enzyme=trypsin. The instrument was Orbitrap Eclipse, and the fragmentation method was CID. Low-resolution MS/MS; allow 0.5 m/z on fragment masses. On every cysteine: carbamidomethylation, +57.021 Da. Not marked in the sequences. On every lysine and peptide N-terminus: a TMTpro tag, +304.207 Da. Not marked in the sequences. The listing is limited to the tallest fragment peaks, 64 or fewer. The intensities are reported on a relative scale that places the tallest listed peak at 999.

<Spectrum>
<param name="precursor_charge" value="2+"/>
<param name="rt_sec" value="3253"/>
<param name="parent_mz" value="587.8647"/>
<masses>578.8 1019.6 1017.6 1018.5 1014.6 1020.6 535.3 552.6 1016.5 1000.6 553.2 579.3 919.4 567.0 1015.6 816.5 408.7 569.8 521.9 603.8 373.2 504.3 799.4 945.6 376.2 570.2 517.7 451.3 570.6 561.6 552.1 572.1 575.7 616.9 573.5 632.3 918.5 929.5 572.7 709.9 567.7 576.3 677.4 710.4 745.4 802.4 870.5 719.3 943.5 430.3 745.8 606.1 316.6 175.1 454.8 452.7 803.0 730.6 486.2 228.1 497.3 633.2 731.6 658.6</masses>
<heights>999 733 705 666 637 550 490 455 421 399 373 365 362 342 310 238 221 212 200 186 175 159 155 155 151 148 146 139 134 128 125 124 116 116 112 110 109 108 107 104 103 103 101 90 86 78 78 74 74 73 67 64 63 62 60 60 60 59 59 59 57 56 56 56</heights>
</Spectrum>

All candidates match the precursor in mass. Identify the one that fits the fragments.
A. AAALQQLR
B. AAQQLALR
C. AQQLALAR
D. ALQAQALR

C

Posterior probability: 0.85
Alternative assignments: AQQIALAR, probability 0.15
Peaks accounted for (first sequence):
ion	m/z
y1	175.1
y2-H2O	228.1
b1	376.2
y4	430.3
b2-H2O	486.2
b2	504.3
parent-H2O²⁺	578.8
b3	632.3
b3 isotope	633.2
b4	745.4
y7	799.4
b5	816.5
b6	929.5
b7	1000.6